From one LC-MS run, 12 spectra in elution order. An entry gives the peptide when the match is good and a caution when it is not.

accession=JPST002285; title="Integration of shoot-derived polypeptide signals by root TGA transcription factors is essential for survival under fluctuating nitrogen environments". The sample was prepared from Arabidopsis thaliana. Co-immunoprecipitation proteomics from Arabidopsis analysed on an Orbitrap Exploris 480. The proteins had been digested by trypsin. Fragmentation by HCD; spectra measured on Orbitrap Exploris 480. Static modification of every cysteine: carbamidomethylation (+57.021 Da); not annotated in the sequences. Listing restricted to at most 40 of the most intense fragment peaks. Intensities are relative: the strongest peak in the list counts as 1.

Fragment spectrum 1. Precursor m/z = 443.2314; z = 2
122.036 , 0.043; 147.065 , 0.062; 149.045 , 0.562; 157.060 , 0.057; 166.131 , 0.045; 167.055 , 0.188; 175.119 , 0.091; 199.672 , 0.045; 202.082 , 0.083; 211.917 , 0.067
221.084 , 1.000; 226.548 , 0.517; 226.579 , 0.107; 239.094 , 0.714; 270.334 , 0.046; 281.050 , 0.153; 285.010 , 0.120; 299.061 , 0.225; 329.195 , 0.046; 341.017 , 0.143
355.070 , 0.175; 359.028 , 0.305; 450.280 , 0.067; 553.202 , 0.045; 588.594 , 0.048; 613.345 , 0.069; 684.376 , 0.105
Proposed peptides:
  SNAYFKR - 90%
Molecular formula: C40H60N12O11; Monoisotopic mass: 884.4505 Da; Bonds covered: 4 of 6
Peaks accounted for:
ion	m/z
y1	175.12
y3	450.28
y4	613.35
y5	684.38
b2	202.08

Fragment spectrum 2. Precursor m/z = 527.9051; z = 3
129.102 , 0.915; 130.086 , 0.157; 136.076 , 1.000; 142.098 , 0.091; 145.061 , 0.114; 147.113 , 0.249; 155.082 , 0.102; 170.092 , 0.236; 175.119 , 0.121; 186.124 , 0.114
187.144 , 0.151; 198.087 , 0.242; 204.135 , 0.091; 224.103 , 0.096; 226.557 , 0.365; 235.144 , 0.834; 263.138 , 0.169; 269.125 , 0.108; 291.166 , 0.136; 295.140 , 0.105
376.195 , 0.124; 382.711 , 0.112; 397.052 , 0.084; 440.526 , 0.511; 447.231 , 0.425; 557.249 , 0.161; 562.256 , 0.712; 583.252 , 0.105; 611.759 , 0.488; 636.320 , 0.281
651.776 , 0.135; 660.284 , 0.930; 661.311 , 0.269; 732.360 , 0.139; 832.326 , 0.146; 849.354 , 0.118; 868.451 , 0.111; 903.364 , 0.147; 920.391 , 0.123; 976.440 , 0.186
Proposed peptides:
  YVPGCEDREGQSGK - 90%
Molecular formula: C64H100N20O25S; Monoisotopic mass: 1580.6889 Da; Bonds covered: 6 of 13
Peaks accounted for:
ion	m/z
y1	147.11
y2	204.14
y3	291.17
y10++	583.25
y11++	611.76
y12++	660.28
y12+++	440.53
b2	263.14
y1-H2O	129.10
y1-NH3	130.09
y2-H2O	186.12
y12-NH3++	651.78
a2	235.14
internal-SG	145.06
internal-PG	155.08
imm. Y	136.08

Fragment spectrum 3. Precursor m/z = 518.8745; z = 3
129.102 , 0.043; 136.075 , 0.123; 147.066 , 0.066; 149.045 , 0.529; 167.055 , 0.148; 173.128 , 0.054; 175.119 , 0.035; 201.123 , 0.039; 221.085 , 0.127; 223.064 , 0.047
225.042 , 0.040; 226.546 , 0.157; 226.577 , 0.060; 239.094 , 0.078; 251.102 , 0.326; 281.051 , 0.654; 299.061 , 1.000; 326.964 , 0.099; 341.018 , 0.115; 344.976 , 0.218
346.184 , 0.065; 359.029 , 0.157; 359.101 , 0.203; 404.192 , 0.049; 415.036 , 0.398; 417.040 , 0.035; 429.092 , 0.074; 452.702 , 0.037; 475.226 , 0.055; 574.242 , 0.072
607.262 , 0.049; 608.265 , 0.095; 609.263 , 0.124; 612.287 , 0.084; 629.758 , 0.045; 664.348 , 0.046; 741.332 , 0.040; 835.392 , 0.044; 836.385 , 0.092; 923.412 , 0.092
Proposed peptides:
  DYEGGEYEHEGGGR - 99%
Molecular formula: C64H87N19O27; Monoisotopic mass: 1553.6019 Da; Bonds covered: 7 of 13
Peaks accounted for:
ion	m/z
y1	175.12
y4	346.18
y5	475.23
y6	612.29
y7	741.33
y8++	452.70
y11++	574.24
y12-H2O++	629.76
a2	251.10
imm. Y	136.08

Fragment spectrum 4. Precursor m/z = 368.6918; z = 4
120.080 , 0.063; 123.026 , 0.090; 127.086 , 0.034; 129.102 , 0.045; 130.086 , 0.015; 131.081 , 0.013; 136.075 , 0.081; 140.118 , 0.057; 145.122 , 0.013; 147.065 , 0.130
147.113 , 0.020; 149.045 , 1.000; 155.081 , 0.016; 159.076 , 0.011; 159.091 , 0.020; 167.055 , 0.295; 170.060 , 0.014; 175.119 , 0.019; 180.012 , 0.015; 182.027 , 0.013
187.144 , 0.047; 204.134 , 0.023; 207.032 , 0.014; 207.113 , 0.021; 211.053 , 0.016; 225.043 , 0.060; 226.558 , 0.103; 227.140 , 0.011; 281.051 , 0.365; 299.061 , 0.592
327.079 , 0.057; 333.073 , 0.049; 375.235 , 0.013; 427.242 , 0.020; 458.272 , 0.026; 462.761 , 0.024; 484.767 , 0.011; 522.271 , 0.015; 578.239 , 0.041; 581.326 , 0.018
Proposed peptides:
  NKTCPWLRPDGK - 90%
Molecular formula: C64H102N20O18S; Monoisotopic mass: 1470.7402 Da; Bonds covered: 3 of 11; Source protein: S-adenosylmethionine synthase 3 (METK3, Q9SJL8)
Peaks accounted for:
ion	m/z
y1	147.11
y2	204.13
y8++	484.77
y1-H2O	129.10
y1-NH3	130.09
y7-H2O++	427.24
imm. W	159.09

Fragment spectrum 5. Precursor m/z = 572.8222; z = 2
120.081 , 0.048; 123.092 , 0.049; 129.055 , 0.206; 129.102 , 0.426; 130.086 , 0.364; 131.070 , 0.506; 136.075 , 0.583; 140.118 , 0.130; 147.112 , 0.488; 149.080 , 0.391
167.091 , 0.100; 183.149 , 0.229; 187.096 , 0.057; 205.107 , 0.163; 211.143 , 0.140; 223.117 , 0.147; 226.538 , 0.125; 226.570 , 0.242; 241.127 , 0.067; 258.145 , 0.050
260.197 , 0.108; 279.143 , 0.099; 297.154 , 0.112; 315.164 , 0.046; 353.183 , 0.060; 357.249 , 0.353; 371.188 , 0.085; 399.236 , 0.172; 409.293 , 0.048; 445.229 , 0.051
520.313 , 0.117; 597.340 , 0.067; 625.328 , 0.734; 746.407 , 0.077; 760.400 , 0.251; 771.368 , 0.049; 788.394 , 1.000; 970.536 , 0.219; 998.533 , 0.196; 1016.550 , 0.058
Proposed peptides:
  RLEPEYPLK - 99%
Molecular formula: C53H85N13O15; Monoisotopic mass: 1143.6288 Da; Bonds covered: 5 of 8
Peaks accounted for:
ion	m/z
y1	147.11
y2	260.20
y3	357.25
y4	520.31
y6	746.41
b3	399.24
b5	625.33
b6	788.39
b8	998.53
y1-H2O	129.10
y1-NH3	130.09
y8-H2O	970.54
b6-NH3	771.37
a5	597.34
a6	760.40
internal-PL-CO	183.15
internal-PL	211.14
imm. Y	136.08

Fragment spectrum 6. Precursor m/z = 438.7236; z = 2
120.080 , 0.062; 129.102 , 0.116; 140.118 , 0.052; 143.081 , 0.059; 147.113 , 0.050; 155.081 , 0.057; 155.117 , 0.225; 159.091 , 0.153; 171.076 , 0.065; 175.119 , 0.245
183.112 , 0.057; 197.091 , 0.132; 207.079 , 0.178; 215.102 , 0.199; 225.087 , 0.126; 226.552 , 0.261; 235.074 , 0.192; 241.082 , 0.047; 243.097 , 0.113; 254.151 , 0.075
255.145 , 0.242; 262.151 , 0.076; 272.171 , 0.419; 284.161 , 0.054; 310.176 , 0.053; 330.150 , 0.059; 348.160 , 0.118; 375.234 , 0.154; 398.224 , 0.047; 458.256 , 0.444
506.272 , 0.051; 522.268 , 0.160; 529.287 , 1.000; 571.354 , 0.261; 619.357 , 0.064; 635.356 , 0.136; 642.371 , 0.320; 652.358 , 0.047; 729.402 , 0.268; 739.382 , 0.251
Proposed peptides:
  M[+15.9949]SIAWPR - 99%
Molecular formula: C39H61N11O10S; Monoisotopic mass: 875.4324 Da; Bonds covered: 5 of 6
Peaks accounted for:
ion	m/z
y1	175.12
y2	272.17
y4	529.29
y5	642.37
y6	729.40
b2	235.07
b3	348.16
y2-NH3	255.15
b2-CH4SO	171.08
b3-CH4SO	284.16
b3-H2O	330.15
a2	207.08
imm. W	159.09

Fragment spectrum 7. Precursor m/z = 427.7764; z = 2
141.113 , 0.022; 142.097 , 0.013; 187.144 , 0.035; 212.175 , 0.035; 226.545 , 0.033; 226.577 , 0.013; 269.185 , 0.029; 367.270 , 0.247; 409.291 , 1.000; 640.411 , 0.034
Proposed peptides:
  TIAAPLLR - 60%
Peaks accounted for:
ion	m/z
y6	640.41
a2	187.14

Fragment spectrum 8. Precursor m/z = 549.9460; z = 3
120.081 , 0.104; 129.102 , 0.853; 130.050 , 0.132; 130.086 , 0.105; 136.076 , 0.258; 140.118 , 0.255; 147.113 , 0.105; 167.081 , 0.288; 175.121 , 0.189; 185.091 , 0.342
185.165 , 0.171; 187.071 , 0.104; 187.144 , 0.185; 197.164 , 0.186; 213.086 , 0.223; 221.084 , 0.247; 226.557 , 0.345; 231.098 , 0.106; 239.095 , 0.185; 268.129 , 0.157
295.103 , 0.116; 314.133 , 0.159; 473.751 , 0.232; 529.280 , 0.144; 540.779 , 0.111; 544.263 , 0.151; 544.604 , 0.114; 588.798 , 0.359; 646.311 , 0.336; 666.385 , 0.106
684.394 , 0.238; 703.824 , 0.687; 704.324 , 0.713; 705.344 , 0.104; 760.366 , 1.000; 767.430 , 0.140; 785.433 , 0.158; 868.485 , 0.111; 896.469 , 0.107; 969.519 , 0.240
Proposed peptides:
  KLDDTEFRNPWAR - 99%
Molecular formula: C73H110N22O22; Monoisotopic mass: 1646.8165 Da; Bonds covered: 6 of 12
Peaks accounted for:
ion	m/z
y1	175.12
y7++	473.75
y9++	588.80
y10++	646.31
y11++	703.82
y12++	760.37
imm. F	120.08
y11++ isotope	704.32

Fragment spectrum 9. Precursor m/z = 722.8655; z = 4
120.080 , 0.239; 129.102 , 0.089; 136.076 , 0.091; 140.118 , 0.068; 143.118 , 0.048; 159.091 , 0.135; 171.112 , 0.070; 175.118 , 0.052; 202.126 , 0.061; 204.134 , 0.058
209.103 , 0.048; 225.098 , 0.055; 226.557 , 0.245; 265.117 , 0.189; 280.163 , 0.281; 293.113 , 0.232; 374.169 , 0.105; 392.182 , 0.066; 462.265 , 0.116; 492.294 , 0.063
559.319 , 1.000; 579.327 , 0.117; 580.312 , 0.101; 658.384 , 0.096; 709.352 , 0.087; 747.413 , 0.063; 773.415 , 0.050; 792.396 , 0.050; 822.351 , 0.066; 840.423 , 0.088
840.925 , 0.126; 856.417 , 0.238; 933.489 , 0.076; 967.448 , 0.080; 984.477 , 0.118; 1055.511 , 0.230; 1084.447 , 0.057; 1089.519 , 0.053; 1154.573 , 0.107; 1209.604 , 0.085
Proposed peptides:
  IGIAHSPAWFEPHDLKDSNDVPTVSR - 90%
Molecular formula: C129H194N36O40; Monoisotopic mass: 2887.4253 Da; Bonds covered: 12 of 25
Peaks accounted for:
ion	m/z
y1	175.12
y4	462.27
y5	559.32
y5++	280.16
y6	658.38
y7	773.42
y10	1089.52
y15++	840.42
b2	171.11
b5	492.29
b6	579.33
b8	747.41
b9	933.49
b11	1209.60
a2	143.12
internal-AH	209.10
internal-HS	225.10
internal-FEP	374.17
imm. F	120.08
imm. W	159.09
y15++ isotope	840.93

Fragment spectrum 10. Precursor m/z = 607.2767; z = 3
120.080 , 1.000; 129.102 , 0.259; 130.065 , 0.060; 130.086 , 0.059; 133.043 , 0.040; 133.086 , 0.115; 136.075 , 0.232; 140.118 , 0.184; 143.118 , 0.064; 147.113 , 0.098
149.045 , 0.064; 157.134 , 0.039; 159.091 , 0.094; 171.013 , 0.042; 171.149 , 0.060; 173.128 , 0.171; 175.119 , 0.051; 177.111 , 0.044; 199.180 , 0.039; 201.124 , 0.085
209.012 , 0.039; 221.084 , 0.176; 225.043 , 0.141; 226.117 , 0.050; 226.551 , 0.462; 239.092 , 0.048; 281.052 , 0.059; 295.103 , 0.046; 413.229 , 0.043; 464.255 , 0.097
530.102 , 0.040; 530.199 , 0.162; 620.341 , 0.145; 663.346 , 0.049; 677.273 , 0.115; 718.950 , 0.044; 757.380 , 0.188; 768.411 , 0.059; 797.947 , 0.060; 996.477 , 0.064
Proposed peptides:
  THGSM[+15.9949]FFNDFGVSMVK - 90%
Molecular formula: C81H118N20O24S2; Monoisotopic mass: 1818.8069 Da; Bonds covered: 6 of 15
Peaks accounted for:
ion	m/z
y1	147.11
y4	464.26
y6	620.34
y9	996.48
b5	530.20
b6	677.27
y1-H2O	129.10
y1-NH3	130.09
imm. F	120.08

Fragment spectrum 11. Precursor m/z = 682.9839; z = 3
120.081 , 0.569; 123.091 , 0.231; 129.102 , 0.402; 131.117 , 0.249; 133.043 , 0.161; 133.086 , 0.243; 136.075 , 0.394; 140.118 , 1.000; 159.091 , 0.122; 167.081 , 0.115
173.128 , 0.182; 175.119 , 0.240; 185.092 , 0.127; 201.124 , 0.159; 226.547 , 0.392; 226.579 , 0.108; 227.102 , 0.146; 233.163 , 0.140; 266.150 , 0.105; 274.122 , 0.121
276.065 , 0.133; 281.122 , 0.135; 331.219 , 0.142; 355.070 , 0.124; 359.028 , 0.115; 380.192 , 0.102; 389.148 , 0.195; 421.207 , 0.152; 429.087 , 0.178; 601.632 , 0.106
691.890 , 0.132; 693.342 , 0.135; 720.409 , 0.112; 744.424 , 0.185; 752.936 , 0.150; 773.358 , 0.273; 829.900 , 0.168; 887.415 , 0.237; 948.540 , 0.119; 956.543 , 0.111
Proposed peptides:
  LCDICGAFLSVYDSDRR - 90%
Molecular formula: C86H135N25O29S2; Monoisotopic mass: 2045.9299 Da; Bonds covered: 6 of 16
Peaks accounted for:
ion	m/z
y1	175.12
y2	331.22
y12++	693.34
y13++	773.36
y14++	829.90
y15++	887.42
b2	274.12
b3	389.15
imm. F	120.08
imm. C(cam)	133.04
imm. Y	136.08

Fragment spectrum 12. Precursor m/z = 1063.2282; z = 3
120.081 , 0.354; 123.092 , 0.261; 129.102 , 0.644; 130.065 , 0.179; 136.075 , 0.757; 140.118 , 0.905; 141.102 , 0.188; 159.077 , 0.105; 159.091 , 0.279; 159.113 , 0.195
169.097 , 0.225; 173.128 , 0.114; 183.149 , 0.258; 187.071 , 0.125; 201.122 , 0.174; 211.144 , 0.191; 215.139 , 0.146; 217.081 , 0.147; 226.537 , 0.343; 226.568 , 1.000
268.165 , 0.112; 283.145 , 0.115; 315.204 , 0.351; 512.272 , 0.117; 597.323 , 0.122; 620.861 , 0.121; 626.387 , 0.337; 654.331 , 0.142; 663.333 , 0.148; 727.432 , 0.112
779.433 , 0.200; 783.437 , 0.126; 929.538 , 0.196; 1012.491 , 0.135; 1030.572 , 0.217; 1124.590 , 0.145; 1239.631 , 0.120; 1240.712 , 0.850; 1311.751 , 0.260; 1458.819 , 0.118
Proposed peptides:
  IIGFHGSAGGNLNSLGAYFAPLTTTTPLTPAK - 90%
Molecular formula: C146H227N37O43; Monoisotopic mass: 3186.6713 Da; Bonds covered: 10 of 31
Peaks accounted for:
ion	m/z
y3	315.20
y6	626.39
y7	727.43
y9	929.54
y10	1030.57
y12	1240.71
y12++	620.86
y13	1311.75
y14	1458.82
b12	1124.59
b14++	663.33
y1-H2O	129.10
y2-NH3	201.12
b14-H2O++	654.33
internal-AP-CO	141.10
internal-SA	159.08
internal-AP	169.10
internal-PL-CO	183.15
internal-PL	211.14
internal-LT	215.14
imm. F	120.08
imm. Y	136.08